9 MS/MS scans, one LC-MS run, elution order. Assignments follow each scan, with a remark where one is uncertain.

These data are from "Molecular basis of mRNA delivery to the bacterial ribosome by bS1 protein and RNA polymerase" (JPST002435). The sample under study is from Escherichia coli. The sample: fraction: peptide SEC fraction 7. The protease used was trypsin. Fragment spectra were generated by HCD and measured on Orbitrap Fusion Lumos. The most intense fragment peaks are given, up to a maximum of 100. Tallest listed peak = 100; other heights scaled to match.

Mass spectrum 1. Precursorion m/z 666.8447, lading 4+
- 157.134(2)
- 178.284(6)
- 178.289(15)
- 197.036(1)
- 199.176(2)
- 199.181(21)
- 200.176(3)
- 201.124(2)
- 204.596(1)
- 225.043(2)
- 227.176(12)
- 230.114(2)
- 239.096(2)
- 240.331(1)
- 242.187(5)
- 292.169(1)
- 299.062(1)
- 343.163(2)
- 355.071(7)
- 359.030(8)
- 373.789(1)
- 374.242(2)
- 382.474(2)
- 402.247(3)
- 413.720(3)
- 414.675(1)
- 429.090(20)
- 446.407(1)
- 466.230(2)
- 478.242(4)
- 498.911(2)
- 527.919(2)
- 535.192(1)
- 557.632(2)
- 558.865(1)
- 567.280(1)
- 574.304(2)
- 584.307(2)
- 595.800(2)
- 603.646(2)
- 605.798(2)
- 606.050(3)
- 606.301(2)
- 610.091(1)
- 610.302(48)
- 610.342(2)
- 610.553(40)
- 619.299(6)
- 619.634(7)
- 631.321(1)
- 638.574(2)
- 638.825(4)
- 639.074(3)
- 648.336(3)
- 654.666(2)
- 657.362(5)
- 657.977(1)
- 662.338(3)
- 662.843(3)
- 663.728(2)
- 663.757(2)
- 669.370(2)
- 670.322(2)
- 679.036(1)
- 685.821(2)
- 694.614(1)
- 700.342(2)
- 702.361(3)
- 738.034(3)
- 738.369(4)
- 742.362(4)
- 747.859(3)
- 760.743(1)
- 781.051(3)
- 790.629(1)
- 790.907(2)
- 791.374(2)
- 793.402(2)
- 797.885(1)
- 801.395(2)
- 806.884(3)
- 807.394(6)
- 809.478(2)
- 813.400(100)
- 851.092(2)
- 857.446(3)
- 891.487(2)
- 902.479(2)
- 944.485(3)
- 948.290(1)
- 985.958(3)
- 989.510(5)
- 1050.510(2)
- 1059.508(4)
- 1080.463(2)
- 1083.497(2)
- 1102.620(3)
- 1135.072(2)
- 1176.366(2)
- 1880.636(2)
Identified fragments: 199.181 a2; 227.176 b2; 402.247 y3; 574.304 b15+++; 610.302 y22++++; 610.553 y22++++ 13C; 619.299 y17+++; 619.634 y17+++ 13C; 638.574 y23++++; 638.825 y23++++ 13C; 639.074 y23++++ 13C2; 662.338 p-H2O++++; 669.370 y6; 685.821 y13++; 700.342 y19+++; 738.034 y20+++; 738.369 y20+++ 13C; 742.362 y14++; 781.051 y21+++; 797.885 y15-H2O++; 806.884 y15++; 809.478 b7; 813.400 y22+++; 851.092 y23+++; 857.446 y8; 944.485 y9; 985.958 y18++; 1059.508 y10
Matches:
1. ILPELKDDKEISSHDSSTN[Ammonia-loss]GLINR, probability 65%
2. ILPELKDDKEISSHDSSTNGLIN[Ammonia-loss]R, probability 5%
Localization is not certain.
Precursor neutral mass: 2663.350 Da

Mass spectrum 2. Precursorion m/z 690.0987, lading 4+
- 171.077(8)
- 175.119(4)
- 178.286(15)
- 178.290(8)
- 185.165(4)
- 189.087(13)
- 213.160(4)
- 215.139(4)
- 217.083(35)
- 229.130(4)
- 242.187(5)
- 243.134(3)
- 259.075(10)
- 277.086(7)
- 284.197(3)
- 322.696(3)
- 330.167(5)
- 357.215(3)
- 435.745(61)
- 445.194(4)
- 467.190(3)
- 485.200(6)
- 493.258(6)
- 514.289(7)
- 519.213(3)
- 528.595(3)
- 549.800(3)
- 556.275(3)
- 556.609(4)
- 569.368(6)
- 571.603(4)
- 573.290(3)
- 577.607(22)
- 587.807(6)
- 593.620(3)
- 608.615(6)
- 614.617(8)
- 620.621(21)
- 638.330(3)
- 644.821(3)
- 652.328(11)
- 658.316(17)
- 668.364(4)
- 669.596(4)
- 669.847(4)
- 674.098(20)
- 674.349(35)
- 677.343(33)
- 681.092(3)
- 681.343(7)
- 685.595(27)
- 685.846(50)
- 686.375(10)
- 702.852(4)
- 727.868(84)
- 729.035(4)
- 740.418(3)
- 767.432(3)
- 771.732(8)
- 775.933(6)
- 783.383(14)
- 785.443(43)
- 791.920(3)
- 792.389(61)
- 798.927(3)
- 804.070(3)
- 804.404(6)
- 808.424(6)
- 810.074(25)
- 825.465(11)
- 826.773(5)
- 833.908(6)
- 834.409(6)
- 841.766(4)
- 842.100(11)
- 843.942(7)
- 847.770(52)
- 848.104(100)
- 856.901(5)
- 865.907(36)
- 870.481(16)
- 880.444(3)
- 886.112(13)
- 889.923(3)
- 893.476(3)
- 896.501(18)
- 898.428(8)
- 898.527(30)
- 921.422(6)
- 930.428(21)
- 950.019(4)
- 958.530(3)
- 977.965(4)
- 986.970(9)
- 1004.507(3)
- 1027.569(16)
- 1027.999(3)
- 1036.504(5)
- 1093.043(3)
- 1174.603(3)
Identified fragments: 175.119 y1; 185.165 internal LV-CO; 189.087 a2; 213.160 internal LV; 215.139 internal TI; 217.083 b2; 242.187 internal KL; 243.134 internal IE; 259.075 internal EM[Oxidation]-H2O; 277.086 internal EM[Oxidation]; 322.696 y5++; 330.167 b3; 357.215 internal LDK; 435.745 y7++; 445.194 b4; 493.258 y8++; 514.289 b9++; 519.213 internal IEM[Oxidation]E; 528.595 y14+++; 549.800 y9++; 573.290 b5; 577.607 y15+++; 587.807 b10++; 620.621 y16+++; 652.328 b11++; 658.316 y17+++; 668.364 b6-H2O; 674.098 p-CH4SO++++; 674.349 p-CH4SO++++ 13C; 677.343 y12++; 685.595 p-H2O++++; 685.846 p-NH3++++; 686.375 b6; 702.852 b12++; 727.868 y13++; 729.035 y19+++; 767.432 b7-H2O; 771.732 y20+++; 783.383 y14-H2O++; 785.443 b7; 792.389 y14++; 810.074 y21+++; 833.908 y15-CH4SO++; 834.409 y15-CH4SO++ 13C; 847.770 y22+++; 848.104 y22+++ 13C; 856.901 y15-H2O++; 865.907 y15++; 870.481 y7; 886.112 y23+++; 898.428 y16-CH4SO++; 898.527 b8; 921.422 y16-H2O++; 930.428 y16++; 977.965 y17-H2O++; 986.970 y17++; 1004.507 y18-CH4SO++; 1027.569 b9; 1027.999 y18-NH3++; 1036.504 y18++; 1093.043 y19++; 1174.603 b10
Matches:
1. TDLDKLVIEM[Oxidation]ETN[Ammonia-loss]GTIDPEEAIRR, probability 70%
Precursor neutral mass: 2756.366 Da

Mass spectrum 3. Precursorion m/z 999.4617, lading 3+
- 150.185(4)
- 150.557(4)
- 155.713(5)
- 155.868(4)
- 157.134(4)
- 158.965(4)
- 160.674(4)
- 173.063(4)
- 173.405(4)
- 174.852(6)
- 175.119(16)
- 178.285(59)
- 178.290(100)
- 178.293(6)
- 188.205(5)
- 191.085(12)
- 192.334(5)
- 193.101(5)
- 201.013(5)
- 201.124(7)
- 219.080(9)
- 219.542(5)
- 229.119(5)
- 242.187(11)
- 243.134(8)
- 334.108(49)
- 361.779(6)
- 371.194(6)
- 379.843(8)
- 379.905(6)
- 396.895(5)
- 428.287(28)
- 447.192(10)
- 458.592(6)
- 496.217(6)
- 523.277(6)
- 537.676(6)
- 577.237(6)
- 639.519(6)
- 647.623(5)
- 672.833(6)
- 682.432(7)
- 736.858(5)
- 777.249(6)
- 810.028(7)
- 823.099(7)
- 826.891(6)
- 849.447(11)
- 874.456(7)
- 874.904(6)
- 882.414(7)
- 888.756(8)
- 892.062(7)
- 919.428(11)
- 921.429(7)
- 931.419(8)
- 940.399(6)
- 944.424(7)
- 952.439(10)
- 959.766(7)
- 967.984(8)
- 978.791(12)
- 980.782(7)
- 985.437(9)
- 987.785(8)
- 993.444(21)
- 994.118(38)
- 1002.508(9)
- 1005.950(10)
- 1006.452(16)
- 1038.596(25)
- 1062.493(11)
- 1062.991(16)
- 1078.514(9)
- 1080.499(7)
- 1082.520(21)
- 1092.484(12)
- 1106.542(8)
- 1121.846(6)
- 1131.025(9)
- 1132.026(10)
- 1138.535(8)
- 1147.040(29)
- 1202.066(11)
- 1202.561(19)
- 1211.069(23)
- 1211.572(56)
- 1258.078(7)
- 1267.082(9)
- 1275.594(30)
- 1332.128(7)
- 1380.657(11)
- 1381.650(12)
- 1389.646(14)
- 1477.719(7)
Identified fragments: 175.119 y1; 191.085 a2; 219.080 b2; 334.108 b3; 371.194 internal LEQ; 447.192 b4; 849.447 y7; 993.444 p-H2O+++; 1002.508 y16++; 1082.520 y17++; 1106.542 y9; 1138.535 y18-NH3++; 1147.040 y18++; 1202.066 y19-H2O++; 1202.561 y19-NH3++; 1211.069 y19++; 1211.572 y19++ 13C; 1267.082 y20-NH3++; 1275.594 y20++; 1332.128 y21++; 1380.657 y22-H2O++; 1389.646 y22++; 1477.719 y12
Matches:
1. SMDLEQEC[Carbamidomethyl]EQLREELNE[Methyl]TNSE[Methyl]TKR, probability 25%
Precursor neutral mass: 2995.363 Da

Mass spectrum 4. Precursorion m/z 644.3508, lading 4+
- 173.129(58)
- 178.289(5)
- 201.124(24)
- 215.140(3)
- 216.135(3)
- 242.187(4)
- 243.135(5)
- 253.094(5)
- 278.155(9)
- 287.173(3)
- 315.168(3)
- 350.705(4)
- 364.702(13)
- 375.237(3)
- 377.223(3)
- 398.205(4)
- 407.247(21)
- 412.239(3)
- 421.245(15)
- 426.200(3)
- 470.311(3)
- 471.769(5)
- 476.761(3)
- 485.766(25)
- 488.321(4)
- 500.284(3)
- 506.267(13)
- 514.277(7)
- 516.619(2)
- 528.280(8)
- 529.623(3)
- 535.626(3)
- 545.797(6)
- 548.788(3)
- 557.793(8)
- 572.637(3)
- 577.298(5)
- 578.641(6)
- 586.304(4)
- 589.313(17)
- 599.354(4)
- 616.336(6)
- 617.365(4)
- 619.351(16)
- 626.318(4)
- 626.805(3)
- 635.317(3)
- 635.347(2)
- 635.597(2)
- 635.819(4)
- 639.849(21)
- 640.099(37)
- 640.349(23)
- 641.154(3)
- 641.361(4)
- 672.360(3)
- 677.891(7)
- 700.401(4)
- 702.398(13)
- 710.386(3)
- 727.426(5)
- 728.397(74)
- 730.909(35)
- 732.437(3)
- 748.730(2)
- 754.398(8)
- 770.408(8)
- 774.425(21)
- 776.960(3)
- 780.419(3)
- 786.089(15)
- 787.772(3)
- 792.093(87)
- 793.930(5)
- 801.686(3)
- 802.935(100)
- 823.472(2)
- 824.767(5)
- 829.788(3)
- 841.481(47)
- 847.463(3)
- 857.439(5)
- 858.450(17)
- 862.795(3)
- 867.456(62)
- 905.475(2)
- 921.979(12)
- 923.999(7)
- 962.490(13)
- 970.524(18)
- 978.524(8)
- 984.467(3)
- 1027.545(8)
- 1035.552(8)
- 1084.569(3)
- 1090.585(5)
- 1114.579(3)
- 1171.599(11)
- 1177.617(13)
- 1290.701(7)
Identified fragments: no assignments
Matches: unknown
Precursor neutral mass: 2573.374 Da

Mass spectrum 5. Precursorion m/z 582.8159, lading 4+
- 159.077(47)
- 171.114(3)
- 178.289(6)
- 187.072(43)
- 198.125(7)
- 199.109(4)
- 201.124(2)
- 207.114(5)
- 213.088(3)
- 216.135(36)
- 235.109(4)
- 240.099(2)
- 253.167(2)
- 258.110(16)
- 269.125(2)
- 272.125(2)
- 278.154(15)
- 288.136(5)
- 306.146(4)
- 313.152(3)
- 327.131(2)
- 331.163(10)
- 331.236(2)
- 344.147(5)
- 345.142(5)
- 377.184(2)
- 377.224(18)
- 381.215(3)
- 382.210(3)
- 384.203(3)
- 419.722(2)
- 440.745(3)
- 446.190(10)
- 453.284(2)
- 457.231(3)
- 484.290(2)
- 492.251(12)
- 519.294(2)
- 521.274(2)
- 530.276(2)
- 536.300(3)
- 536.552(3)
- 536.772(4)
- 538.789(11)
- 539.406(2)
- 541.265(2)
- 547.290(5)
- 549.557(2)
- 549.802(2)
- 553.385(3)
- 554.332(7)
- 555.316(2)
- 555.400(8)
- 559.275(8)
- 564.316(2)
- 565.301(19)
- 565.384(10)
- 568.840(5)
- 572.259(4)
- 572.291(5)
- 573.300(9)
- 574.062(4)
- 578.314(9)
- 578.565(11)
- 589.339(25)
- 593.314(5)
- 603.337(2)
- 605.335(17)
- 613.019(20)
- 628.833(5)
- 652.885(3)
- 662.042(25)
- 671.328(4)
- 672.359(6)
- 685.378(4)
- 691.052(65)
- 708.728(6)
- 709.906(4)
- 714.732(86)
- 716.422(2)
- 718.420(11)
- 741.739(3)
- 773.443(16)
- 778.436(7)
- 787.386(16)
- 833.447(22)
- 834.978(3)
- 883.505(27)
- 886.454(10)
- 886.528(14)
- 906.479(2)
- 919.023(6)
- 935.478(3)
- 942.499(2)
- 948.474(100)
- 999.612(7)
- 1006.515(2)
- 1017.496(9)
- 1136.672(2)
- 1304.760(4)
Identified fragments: 159.077 a2; 171.114 internal IG; 187.072 b2; 207.114 internal SF-CO; 235.109 internal SF; 240.099 b3-H2O; 258.110 b3; 288.136 internal ASF-H2O; 306.146 internal ASF; 327.131 b4-H2O; 331.236 y3; 344.147 internal E[Methyl]EA; 345.142 b4; 377.184 internal AASF; 457.231 internal IE[Methyl]EA; 519.294 y14+++; 536.300 y20++++; 536.552 y20++++ 13C; 568.840 y10++; 578.314 p-H2O++++; 578.565 p-NH3++++; 589.339 y16+++; 603.337 y5; 613.019 y17+++; 652.885 y12++; 662.042 y18+++; 691.052 y19+++; 709.906 y13++; 714.732 y20+++; 716.422 y6; 773.443 y7; 778.436 y14++; 834.978 y15++; 883.505 y16++; 886.528 y8; 919.023 y17++; 999.612 y9; 1136.672 y10; 1304.760 y12
Matches:
1. DAASFAPLHNPAHLIGIE[Methyl]EALK, probability 45%
2. DAASFAPLHNPAHLIGIEE[Methyl]ALK, probability 45%
Localization is not certain.
Precursor neutral mass: 2327.234 Da

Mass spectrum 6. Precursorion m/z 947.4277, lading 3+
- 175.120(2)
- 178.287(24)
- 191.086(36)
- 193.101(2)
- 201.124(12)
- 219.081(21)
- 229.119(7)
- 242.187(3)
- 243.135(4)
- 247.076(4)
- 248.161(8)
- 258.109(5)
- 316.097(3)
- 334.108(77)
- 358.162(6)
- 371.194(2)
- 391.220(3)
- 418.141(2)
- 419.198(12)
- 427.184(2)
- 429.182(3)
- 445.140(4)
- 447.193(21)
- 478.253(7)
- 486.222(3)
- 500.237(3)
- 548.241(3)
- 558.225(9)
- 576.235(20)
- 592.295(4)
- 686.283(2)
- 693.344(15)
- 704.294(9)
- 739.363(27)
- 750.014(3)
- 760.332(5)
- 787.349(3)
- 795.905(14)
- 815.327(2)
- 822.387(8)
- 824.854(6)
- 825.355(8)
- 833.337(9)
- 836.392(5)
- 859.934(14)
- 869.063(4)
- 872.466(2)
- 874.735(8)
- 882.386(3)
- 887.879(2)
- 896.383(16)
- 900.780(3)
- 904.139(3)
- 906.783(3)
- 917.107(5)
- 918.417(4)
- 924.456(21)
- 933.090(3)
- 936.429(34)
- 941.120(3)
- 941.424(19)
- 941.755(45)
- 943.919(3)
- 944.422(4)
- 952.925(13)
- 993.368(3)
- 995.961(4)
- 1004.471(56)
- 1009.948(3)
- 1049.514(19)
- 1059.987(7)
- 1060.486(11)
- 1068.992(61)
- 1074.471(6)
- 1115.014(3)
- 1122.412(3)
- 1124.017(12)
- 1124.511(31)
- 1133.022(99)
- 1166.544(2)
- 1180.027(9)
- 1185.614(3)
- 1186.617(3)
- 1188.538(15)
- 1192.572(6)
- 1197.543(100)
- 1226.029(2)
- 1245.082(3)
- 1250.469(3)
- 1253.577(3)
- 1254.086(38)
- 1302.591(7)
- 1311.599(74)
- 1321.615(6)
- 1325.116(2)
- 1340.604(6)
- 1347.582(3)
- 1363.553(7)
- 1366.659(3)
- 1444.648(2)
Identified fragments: 191.086 a2; 201.124 internal DL-CO; 219.081 b2; 229.119 internal DL; 243.135 internal LE; 247.076 internal MD; 248.161 y2; 258.109 internal EQ; 316.097 b3-H2O; 334.108 b3; 358.162 internal DLE; 371.194 internal LEQ; 391.220 y3; 418.141 internal QEC[Carbamidomethyl]; 419.198 a4; 429.182 b4-H2O; 447.193 b4; 478.253 y4; 486.222 internal DLEQ; 500.237 internal LEQE; 548.241 a5; 558.225 b5-H2O; 576.235 b5; 592.295 y5; 686.283 b6-H2O; 693.344 y6; 704.294 b6; 739.363 y12++; 760.332 b12++; 795.905 y13++; 815.327 b7-H2O; 822.387 y7; 824.854 b13++; 825.355 b13++ 13C; 833.337 b7; 836.392 y20+++; 859.934 y14++; 874.735 y21+++; 896.383 b14++; 918.417 y8-H2O; 924.456 y15++; 936.429 y8; 941.424 p-H2O+++; 941.755 p-NH3+++; 943.919 b15-H2O++; 944.422 b15-H2O++ 13C; 952.925 b15++; 993.368 b8; 995.961 y16-NH3++; 1004.471 y16++; 1009.948 b16++; 1049.514 y9; 1059.987 y17-H2O++; 1060.486 y17-NH3++; 1068.992 y17++; 1074.471 b17++; 1122.412 b9; 1124.017 y18-H2O++; 1124.511 y18-NH3++; 1133.022 y18++; 1188.538 y19-H2O++; 1192.572 y10; 1197.543 y19++; 1245.082 y20-H2O++; 1250.469 b10; 1254.086 y20++; 1302.591 y21-H2O++; 1311.599 y21++; 1321.615 y11; 1347.582 b22++; 1363.553 b11
Matches:
1. SMDLEQEC[Carbamidomethyl]EQLREE[Methyl]LNETNSE[Methyl]TK, probability 90%
Mass error: +4.4 ppm; Cleavages seen: 21 of 22; Precursor neutral mass: 2839.261 Da

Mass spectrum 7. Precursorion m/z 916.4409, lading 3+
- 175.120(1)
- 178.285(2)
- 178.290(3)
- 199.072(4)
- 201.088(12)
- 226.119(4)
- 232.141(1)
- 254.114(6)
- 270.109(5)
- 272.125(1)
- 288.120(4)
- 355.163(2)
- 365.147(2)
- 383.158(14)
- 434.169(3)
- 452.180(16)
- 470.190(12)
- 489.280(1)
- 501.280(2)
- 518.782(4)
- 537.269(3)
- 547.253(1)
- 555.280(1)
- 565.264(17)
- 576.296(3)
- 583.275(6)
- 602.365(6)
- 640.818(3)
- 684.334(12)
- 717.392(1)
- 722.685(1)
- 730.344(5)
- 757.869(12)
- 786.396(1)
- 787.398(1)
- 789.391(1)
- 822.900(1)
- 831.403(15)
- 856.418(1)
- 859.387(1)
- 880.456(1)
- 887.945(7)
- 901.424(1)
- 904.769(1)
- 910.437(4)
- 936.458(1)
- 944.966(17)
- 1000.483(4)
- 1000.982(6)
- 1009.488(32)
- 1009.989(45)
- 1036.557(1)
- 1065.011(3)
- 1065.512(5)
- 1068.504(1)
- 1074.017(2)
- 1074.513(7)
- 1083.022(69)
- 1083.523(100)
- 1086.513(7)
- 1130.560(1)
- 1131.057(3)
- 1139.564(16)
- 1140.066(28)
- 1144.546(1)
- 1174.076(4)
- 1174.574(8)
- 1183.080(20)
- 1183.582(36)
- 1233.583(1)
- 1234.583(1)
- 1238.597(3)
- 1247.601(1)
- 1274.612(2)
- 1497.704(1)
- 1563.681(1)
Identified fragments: 175.120 y1; 199.072 internal E[Dehydrated]S; 201.088 b2; 232.141 y2; 254.114 b3-H2O; 270.109 internal AE[Dehydrated]S; 272.125 b3; 355.163 a4; 365.147 b4-H2O; 383.158 b4; 452.180 b5-H2O; 470.190 b5; 489.280 y5; 518.782 y9++; 555.280 a6; 565.264 b6-H2O; 576.296 y10++; 583.275 b6; 602.365 y6; 640.818 y11++; 684.334 y12++; 717.392 y7; 730.344 b7; 757.869 y13++; 831.403 y14++; 859.387 b8; 880.456 y8; 887.945 y15++; 910.437 p-H2O+++; 936.458 y16-NH3++; 944.966 y16++; 1000.483 y17-H2O++; 1000.982 y17-NH3++; 1009.488 y17++; 1009.989 y17++ 13C; 1036.557 y9; 1068.504 b10-H2O; 1074.017 y18-H2O++; 1074.513 y18-NH3++; 1083.022 y18++; 1083.523 y18++ 13C; 1086.513 b10; 1130.560 y19-H2O++; 1131.057 y19-NH3++; 1139.564 y19++; 1140.066 y19++ 13C; 1174.076 y20-H2O++; 1174.574 y20-NH3++; 1183.080 y20++; 1183.582 y20++ 13C; 1233.583 b11; 1234.583 b11 13C; 1238.597 y21++; 1497.704 y13-NH3
Matches:
1. EAAE[Dehydrated]SLFENLFFSEDRYDLSAVGR, probability 85%
Mass error: +4.9 ppm; Cleavages seen: 20 of 23; Precursor neutral mass: 2746.301 Da

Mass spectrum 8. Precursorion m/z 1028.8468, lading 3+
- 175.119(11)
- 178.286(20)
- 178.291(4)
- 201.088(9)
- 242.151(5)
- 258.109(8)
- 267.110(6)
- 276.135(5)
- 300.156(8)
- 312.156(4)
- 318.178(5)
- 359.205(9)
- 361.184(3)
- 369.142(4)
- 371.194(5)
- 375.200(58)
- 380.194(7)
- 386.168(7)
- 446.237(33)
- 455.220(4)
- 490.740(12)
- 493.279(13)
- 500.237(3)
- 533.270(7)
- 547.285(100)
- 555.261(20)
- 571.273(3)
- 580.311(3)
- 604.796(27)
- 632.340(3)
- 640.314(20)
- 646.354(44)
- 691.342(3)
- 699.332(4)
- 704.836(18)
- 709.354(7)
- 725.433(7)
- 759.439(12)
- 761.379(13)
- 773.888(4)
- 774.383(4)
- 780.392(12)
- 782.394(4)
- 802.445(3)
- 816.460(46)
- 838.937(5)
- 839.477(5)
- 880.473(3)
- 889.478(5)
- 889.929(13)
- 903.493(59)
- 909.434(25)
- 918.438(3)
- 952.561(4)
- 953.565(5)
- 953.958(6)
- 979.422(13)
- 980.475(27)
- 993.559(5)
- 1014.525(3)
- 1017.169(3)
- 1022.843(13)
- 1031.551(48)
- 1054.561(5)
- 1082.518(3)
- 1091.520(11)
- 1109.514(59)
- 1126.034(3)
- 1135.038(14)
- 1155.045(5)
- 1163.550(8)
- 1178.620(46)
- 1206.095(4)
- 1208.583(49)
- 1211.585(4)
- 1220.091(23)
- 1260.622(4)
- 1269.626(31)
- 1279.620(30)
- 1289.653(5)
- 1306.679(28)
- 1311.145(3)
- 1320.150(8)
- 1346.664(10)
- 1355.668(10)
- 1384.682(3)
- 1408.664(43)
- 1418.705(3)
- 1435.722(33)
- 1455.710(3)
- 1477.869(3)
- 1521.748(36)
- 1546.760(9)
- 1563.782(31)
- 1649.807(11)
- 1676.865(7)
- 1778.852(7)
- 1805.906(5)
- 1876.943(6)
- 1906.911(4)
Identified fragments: 175.119 y1; 201.088 internal EA; 242.151 internal IQ; 258.109 internal QE; 267.110 b2; 276.135 internal QF; 300.156 internal AEV; 318.178 y2; 371.194 internal EIQ; 375.200 y3; 380.194 b3; 386.168 internal QEQ; 446.237 y4; 455.220 b8++; 490.740 b9++; 493.279 b4; 500.237 internal EIQE; 547.285 y5; 555.261 b10++; 580.311 b5; 604.796 b11++; 640.314 b12++; 646.354 y6; 691.342 b6-H2O; 704.836 b13++; 709.354 b6; 759.439 y7; 761.379 b14++; 773.888 y14-NH3++; 774.383 y14-NH3++ 13C; 780.392 b7; 782.394 y14++; 816.460 y8; 838.937 y15++; 889.929 b16++; 903.493 y9; 909.434 b8; 953.958 b17++; 980.475 b9; 1014.525 y10-NH3; 1022.843 p-H2O+++; 1031.551 y10; 1082.518 b19-H2O++; 1091.520 b19++; 1109.514 b10; 1126.034 b20-H2O++; 1135.038 b20++; 1155.045 b21-NH3++; 1163.550 b21++; 1178.620 y11; 1208.583 b11; 1211.585 b22-NH3++; 1220.091 b22++; 1260.622 b23-H2O++; 1269.626 b23++; 1279.620 b12; 1289.653 y12-NH3; 1306.679 y12; 1311.145 b24-H2O++; 1320.150 b24++; 1346.664 b25-H2O++; 1355.668 b25++; 1408.664 b13; 1418.705 y13-NH3; 1435.722 y13; 1455.710 b27++; 1521.748 b14; 1546.760 y14-NH3; 1563.782 y14; 1649.807 b15; 1676.865 y15; 1778.852 b16; 1805.906 y16; 1876.943 y17; 1906.911 b17
Matches:
1. HEIISEAEAEVAEIQEQFQSGLVTAGE[Methyl]R, probability 90%
Mass error: +4.5 ppm; Cleavages seen: 26 of 27; Precursor neutral mass: 3083.519 Da

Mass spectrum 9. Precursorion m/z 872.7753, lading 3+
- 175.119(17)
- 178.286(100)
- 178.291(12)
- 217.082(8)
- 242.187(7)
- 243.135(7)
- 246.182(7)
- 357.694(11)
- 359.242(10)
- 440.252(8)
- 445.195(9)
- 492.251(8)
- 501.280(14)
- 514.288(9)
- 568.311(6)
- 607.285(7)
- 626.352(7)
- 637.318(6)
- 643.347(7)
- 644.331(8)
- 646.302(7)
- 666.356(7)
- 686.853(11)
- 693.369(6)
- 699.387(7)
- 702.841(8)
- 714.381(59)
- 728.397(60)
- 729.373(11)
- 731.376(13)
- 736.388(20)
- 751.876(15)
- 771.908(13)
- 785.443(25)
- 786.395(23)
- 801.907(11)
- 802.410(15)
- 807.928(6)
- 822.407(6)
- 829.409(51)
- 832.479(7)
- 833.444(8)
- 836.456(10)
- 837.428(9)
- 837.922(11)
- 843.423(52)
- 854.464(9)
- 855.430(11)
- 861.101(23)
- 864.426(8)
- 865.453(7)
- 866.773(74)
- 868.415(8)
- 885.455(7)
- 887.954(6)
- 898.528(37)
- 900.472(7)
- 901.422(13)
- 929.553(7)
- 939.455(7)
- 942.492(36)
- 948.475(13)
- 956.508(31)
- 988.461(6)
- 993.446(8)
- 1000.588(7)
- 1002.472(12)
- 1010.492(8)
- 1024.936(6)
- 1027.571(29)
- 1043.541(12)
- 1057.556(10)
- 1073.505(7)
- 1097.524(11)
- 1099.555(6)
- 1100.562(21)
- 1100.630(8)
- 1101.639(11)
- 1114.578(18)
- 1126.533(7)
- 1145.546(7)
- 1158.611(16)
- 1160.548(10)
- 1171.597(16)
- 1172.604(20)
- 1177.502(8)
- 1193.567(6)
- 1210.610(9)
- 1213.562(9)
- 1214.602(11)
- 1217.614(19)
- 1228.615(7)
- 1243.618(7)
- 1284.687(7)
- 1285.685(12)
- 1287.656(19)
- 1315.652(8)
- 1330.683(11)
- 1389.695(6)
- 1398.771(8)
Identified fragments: no assignments
Matches: no reliable match
Precursor neutral mass: 2615.304 Da